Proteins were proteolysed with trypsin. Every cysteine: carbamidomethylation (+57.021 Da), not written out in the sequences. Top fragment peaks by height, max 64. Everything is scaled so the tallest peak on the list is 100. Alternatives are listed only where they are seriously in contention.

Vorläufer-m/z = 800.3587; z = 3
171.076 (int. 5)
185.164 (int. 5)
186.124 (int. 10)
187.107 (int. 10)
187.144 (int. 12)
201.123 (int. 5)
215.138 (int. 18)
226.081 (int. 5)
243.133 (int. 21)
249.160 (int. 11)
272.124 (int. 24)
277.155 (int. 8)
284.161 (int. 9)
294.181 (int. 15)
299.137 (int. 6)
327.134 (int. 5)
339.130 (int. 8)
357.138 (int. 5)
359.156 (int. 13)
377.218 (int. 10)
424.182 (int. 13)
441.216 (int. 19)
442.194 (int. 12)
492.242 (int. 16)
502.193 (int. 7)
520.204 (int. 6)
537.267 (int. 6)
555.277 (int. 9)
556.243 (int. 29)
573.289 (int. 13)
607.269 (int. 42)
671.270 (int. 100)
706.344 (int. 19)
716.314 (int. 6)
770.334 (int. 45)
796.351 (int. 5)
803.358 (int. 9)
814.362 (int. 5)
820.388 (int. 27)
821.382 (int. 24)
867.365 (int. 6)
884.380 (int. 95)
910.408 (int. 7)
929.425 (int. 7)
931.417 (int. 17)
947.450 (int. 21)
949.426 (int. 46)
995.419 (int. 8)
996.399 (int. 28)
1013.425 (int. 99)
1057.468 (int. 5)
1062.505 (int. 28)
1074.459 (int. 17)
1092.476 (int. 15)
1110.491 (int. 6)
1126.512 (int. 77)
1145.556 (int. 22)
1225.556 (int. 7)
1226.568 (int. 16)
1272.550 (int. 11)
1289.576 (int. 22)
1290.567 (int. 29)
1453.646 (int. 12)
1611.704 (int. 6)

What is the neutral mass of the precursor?
It comes to 2398.054 Da, via (m/z − 1.00728) × 3.

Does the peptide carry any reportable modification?
Yes. Mods: oxidation on M19.

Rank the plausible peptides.
GDVSTIESGTYYLENVDDM[Oxidation]FK, probability 99%

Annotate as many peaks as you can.
187.107 internal-VS, 187.144 internal-TI-CO, 215.138 internal-TI, 243.133 internal-IE, 272.124 b3, 277.155 y2-NH3, 294.181 y2, 327.134 y5-H2O++, 359.156 b4, 377.218 y3-CH4SO, 441.216 y3, 442.194 b5-H2O, 492.242 y4-CH4SO, 555.277 b6-H2O, 556.243 y4, 573.289 b6, 607.269 y5-CH4SO, 671.270 y5, 706.344 y6-CH4SO, 770.334 y6, 820.388 y7-CH4SO, 867.365 y7-NH3, 884.380 y7, 929.425 b10-H2O, 949.426 y8-CH4SO, 995.419 y8-H2O, 996.399 y8-NH3, 1013.425 y8, 1062.505 y9-CH4SO, 1092.476 b11-H2O, 1110.491 b11, 1126.512 y9, 1272.550 y10-NH3, 1289.576 y10, 1611.704 b15-H2O

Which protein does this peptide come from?
Hydroxymethylglutaryl-CoA synthase (SMACR_06340, A0A8S8ZYV6), residues 427 to 447.

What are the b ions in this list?
b3, b4, b6 and b11.

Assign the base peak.
The peak at m/z 671.270 is the ion y5, which here means the last 5 residues (DDMFK), charge 1+.